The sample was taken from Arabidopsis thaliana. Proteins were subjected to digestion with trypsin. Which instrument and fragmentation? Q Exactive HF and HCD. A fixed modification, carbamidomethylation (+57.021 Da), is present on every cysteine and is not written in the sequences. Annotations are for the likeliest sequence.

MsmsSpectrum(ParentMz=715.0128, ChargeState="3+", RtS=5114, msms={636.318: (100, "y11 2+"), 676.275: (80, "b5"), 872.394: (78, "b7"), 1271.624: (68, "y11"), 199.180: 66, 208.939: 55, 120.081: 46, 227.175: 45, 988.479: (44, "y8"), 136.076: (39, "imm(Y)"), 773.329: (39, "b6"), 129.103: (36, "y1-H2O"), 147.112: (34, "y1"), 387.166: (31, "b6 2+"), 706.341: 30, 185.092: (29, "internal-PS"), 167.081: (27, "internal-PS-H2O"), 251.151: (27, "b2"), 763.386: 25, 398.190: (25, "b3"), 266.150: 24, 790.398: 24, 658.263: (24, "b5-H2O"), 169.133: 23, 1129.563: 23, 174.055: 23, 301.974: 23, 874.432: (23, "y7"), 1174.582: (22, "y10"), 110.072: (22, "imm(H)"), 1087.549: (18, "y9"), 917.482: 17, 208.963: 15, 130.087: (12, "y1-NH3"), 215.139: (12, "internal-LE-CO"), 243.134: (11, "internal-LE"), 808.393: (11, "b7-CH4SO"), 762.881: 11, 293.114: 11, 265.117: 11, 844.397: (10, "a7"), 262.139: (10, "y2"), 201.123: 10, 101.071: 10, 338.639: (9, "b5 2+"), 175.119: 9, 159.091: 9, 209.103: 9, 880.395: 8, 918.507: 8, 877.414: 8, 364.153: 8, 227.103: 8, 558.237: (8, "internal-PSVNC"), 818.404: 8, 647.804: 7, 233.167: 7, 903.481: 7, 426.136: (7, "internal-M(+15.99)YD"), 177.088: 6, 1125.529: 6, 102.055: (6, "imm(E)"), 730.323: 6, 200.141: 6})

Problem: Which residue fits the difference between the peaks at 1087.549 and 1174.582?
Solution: That is a gap of 87.033, so it matches serine (S) (residue mass 87.032).

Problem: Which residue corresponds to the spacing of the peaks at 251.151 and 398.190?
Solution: Measured gap 147.039 versus residue mass 147.035: a match to methionine (M) with oxidation.

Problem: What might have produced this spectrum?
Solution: LHM(+15.99)YDPVPSVNCPLELDK (near certain)

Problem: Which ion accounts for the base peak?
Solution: What appears at m/z 636.318 is y11 2+, namely the last 11 residues (PSVNCPLELDK), charge 2+.

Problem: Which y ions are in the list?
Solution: y1, y2, y7, y8, y9, y10 and y11.

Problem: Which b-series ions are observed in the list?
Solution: b2, b3, b5, b6 and b7.

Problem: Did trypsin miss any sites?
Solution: Missed cleavages: none.